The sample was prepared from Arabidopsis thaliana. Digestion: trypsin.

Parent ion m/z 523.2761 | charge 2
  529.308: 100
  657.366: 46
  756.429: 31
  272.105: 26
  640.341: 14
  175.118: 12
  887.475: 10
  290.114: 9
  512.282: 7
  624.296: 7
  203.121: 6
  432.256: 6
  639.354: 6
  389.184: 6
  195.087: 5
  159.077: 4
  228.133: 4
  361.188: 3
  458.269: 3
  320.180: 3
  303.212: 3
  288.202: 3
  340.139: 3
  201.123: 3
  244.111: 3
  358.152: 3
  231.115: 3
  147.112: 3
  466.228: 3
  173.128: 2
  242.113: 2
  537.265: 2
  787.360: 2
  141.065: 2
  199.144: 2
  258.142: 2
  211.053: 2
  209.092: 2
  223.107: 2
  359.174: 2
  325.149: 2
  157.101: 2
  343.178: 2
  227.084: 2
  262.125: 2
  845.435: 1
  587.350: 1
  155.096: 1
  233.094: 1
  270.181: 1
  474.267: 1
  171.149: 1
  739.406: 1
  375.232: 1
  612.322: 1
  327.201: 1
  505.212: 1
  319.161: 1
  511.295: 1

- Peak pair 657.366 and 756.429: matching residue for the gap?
  Observed 99.063, residue mass 99.068, matched to valine (V).

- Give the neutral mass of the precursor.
  Computed: 1044.538 Da. Method: (m/z − 1.00728) × 2.

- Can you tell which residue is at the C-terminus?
  Arginine, i.e. R.

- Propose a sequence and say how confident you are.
  - GTMVQPGSIR | 0.99

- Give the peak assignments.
  b2-18: 141.065
b2: 159.077
internal SI-28: 173.128
y1: 175.118
internal SI: 201.123
internal MV-28: 203.121
internal VQ: 228.133
internal MV: 231.115
internal TM: 233.094
internal PGS: 242.113
internal GSI: 258.142
b3-18: 272.105
y2: 288.202
b3: 290.114
y6-18^2: 320.180
internal MVQ: 359.174
a4: 361.188
y3: 375.232
b4: 389.184
y4: 432.256
y5-18: 511.295
y5-17: 512.282
y5: 529.308
y6-18: 639.354
y6-17: 640.341
y6: 657.366
y7-17: 739.406
y7: 756.429
y8: 887.475